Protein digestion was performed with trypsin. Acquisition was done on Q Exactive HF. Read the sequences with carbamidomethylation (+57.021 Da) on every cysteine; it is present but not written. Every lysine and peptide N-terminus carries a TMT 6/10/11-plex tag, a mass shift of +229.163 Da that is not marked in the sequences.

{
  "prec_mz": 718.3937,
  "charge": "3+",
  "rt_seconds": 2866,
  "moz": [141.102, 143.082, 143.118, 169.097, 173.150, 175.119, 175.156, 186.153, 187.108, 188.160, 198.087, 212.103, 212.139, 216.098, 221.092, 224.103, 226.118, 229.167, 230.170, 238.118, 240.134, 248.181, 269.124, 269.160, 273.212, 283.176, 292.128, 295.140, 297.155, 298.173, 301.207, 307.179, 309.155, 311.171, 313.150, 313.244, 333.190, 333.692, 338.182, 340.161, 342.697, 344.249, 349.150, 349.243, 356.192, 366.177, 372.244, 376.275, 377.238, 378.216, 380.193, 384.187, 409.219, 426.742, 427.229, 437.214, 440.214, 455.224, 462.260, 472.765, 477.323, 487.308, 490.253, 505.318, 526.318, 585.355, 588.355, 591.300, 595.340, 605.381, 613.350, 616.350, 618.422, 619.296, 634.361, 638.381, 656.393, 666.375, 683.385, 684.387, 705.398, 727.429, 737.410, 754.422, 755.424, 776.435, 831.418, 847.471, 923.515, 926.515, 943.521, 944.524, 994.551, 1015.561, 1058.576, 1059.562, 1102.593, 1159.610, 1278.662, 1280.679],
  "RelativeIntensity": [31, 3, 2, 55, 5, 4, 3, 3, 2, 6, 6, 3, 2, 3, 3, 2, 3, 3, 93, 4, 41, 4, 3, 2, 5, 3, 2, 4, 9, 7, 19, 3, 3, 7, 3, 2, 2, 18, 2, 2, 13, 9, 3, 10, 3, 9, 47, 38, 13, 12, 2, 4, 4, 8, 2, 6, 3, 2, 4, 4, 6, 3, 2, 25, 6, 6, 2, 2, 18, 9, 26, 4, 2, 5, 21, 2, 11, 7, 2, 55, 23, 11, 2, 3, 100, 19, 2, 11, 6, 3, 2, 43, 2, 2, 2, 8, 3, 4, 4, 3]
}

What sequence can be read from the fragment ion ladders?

With a charge of 3+, the precursor at m/z 718.3937 amounts to 2152.159 Da as a neutral molecule.

The y-ion series, read from the C-terminus, with a start of 19.018 (water plus a proton):
y1 376.275: +357.257 = K(+229.16)
y2 505.318: +129.043 = E
y3 634.361: +129.043 = E
y4 705.398: +71.037 = A
y5 776.435: +71.037 = A
y6 847.471: +71.036 = A
y7 944.524: +97.053 = P
y8 1015.561: +71.037 = A
y9 1102.593: +87.032 = S
y10 1159.610: +57.017 = G
Remainder from the last y ion to MH+: 993.56 = an unread stretch

b series, reading in from the N-terminus, initial value a proton (1.007):
b1 301.207: +300.200 = A with the terminal +229.16
b2 372.244: +71.037 = A
b4 526.318: +154.074 = a mass that would fit G + P
b5 613.350: +87.032 = S
b6 684.387: +71.037 = A
b7 755.424: +71.037 = A
b9 923.515: +168.091 = a mass that would fit A + P
b10 994.551: +71.036 = A

Sequence with mass gaps: AA[gap 154.074]SAA[gap 168.091]AGSAPAAAEEK.

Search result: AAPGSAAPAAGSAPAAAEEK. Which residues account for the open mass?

154.074: PG, 154.074 by calculation
168.091: PA, 168.090 by calculation
Peptide mass: 2152.153 Da (calculated).

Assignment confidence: 0.99
Peaks accounted for:
internal AP-CO	141.102
internal AA	143.082
internal AP	169.097
internal GSA-H2O	198.087
internal GSA	216.098
internal APG	226.118
cleaved tag	230.170
internal AAP	240.134
a1	273.212
internal PAAG	297.155
b1	301.207
internal AAPA	311.171
internal APGS	313.150
a2	344.249
b2	372.244
y1	376.275
internal PGSAA	384.187
internal PAAAE	440.214
internal PAAGSA	455.224
y7++	472.765
y2-H2O	487.308
y2	505.318
b4	526.318
a5	585.355
b5-H2O	595.340
b5	613.350
y3-H2O	616.350
y3	634.361
a6	656.393
b6-H2O	666.375
b6	684.387
y4	705.398
a7	727.429
b7-H2O	737.410
b7	755.424
y5	776.435
y6	847.471
b9	923.515
y7-H2O	926.515
y7	944.524
b10	994.551
y8	1015.561
y9	1102.593
y10	1159.610